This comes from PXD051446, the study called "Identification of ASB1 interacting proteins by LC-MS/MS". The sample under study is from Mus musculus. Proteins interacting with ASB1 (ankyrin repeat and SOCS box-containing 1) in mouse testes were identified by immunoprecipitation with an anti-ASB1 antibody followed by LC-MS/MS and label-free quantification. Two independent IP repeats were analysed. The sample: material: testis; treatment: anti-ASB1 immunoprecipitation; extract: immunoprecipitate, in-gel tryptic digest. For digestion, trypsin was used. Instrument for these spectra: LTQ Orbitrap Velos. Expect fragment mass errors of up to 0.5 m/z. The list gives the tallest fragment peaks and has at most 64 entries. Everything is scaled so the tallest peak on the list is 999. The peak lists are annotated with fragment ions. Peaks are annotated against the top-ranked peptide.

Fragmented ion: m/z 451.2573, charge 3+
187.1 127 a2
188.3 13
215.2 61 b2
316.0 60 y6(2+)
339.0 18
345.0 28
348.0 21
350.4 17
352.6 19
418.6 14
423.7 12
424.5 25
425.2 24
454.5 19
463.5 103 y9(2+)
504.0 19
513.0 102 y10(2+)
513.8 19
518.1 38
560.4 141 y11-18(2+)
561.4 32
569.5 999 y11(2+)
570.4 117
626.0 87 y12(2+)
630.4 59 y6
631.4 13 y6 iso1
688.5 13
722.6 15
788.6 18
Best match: TLLVHSAPSTTPK
Match confidence: 0.99
Modified residues: none
Bonds covered: 5 of 12
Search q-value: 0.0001
Source protein: Spermatogenesis-associated protein 6 (Spata6, Q3U6K5)
Position in protein: 338-350
Protein's organism: Mus musculus
Order not fixed by the main ion series: H5-A7, P8-K13